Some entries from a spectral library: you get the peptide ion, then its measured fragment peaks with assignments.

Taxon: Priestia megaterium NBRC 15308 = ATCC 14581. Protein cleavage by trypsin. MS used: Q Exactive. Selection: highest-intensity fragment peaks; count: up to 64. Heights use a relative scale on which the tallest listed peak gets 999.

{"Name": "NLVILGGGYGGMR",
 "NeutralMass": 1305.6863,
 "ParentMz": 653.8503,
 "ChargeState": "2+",
 "peak_list": [[91.054, 11], [97.753, 14], [102.055, 13], [104.053, 14, "imm(M)"], [114.935, 11], [115.087, 24], [120.081, 34], [129.102, 32], [130.065, 19], [130.087, 11], [132.080, 13], [136.076, 93, "imm(Y)"], [138.091, 34], [141.102, 73], [143.081, 19], [147.113, 16], [155.118, 82], [157.108, 12, "y(1)-H2O"], [158.092, 42, "y(1)-NH3"], [159.091, 38], [170.060, 14], [171.112, 15, "internal LG"], [175.119, 118, "y(1)"], [183.113, 168], [185.165, 117, "internal LV-CO"], [199.180, 36, "internal IL-CO"], [200.139, 859, "a(2)"], [202.081, 12], [211.108, 58, "b(2)-NH3"], [213.159, 88, "internal LV"], [222.160, 62], [227.174, 22, "internal IL"], [228.134, 680, "b(2)"], [240.131, 13], [268.165, 177], [282.181, 30], [285.156, 17, "internal LGGG"], [288.202, 26], [292.165, 28], [296.196, 40], [299.207, 89, "a(3)"], [307.141, 22], [309.191, 123, "b(3)-H2O"], [310.175, 132, "b(3)-NH3"], [327.202, 999, "b(3)"], [341.218, 118, "internal ILGG"], [346.153, 17, "y(3)-NH3"], [359.027, 30], [361.024, 46], [363.178, 24, "y(3)"], [395.265, 33], [403.176, 36, "y(4)-NH3"], [420.201, 27, "y(4)"], [423.259, 16, "b(4)-NH3"], [440.288, 57, "b(4)"], [452.291, 12], [583.267, 25, "y(5)"], [640.286, 28, "y(6)"], [697.305, 109, "y(7)"], [737.303, 17, "y(8)-NH3"], [754.329, 385, "y(8)"], [867.412, 253, "y(9)"], [980.495, 182, "y(10)"], [1079.558, 35, "y(11)"]]}
Probability: 99%

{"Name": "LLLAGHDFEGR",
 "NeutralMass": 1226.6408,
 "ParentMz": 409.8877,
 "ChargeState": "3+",
 "peak_list": [[86.097, 999, "imm(L/I)"], [93.046, 12], [101.071, 31, "internal AG-CO"], [101.108, 13], [102.055, 21, "imm(E)"], [110.072, 185, "imm(H)"], [112.087, 16, "imm(R-NH3)"], [115.087, 15], [116.070, 14], [120.081, 37, "imm(F)"], [122.071, 12], [129.066, 21, "internal AG"], [129.102, 170], [130.065, 53], [130.086, 149], [141.102, 16], [143.118, 15], [147.112, 138], [157.134, 57, "internal LA-CO"], [158.092, 25, "y(1)-NH3"], [167.092, 34, "internal GH-CO"], [169.133, 65], [175.119, 71, "y(1)"], [178.062, 27], [178.133, 27], [185.129, 26, "internal LA"], [185.165, 25], [195.088, 69, "internal GH"], [197.128, 26], [199.181, 261, "a(2)"], [200.140, 32], [227.175, 46, "b(2)"], [232.140, 185, "y(2)"], [233.131, 73], [253.093, 43, "internal HD"], [253.117, 11], [261.127, 15], [275.173, 10], [298.174, 10], [317.218, 44], [326.172, 11], [341.711, 28], [366.202, 40], [378.236, 66], [380.671, 82, "y(6)++"], [391.666, 43], [423.222, 38], [430.303, 37], [444.700, 37, "y(8)++"], [496.274, 23], [508.249, 135, "y(4)"], [508.312, 16], [541.330, 41], [559.344, 39], [606.253, 10, "y(5)-NH3"], [623.279, 153, "y(5)"], [682.413, 62], [795.204, 10], [817.352, 30, "y(7)"], [888.394, 23, "y(8)"], [1026.344, 11]]}
Probability: 99%

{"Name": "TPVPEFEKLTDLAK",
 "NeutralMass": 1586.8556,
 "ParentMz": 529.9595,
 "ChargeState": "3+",
 "peak_list": [[110.071, 112], [120.081, 335, "imm(F)"], [127.086, 97], [129.102, 938, "y(1)-H2O"], [130.065, 125], [130.086, 505, "y(1)-NH3"], [136.076, 135], [147.113, 613, "y(1)"], [153.102, 130], [155.081, 141], [157.133, 121, "internal LA-CO"], [159.091, 44], [169.133, 999, "internal PV-CO"], [171.113, 524, "a(2)"], [173.128, 47], [175.119, 168], [181.097, 59, "b(2)-H2O"], [185.128, 66, "internal LA"], [193.097, 44], [197.128, 240, "internal PV"], [199.108, 928, "b(2)"], [200.140, 95, "y(2)-H2O"], [201.123, 117, "y(2)-NH3"], [217.082, 61, "internal TD"], [218.150, 319, "y(2)"], [219.150, 58], [227.102, 748, "internal PE"], [229.119, 100, "internal DL"], [229.154, 188], [231.113, 45], [240.134, 80], [249.124, 105, "internal EF-CO"], [277.119, 91, "internal EF"], [280.165, 66, "b(3)-H2O"], [298.176, 218, "b(3)"], [330.165, 162, "internal LTD"], [331.233, 412, "y(3)"], [360.118, 54], [374.171, 250, "internal PEF"], [401.203, 87, "internal TDLA"], [446.261, 90, "y(4)"], [473.320, 58], [475.219, 65], [488.317, 46], [500.284, 49], [503.214, 238, "internal PEFE"], [547.309, 234, "y(5)"], [559.357, 77], [571.343, 46], [588.330, 138], [631.307, 93, "internal PEFEK"], [642.385, 124, "y(6)-H2O"], [660.392, 383, "y(6)"], [726.381, 67], [734.374, 66], [744.392, 86, "internal PEFEKL"], [788.487, 272, "y(7)"], [874.497, 127], [917.533, 103, "y(8)"], [918.516, 66], [960.469, 119], [1064.598, 551, "y(9)"], [1193.636, 79, "y(10)"], [1290.693, 750, "y(11)"]]}
Probability: 99%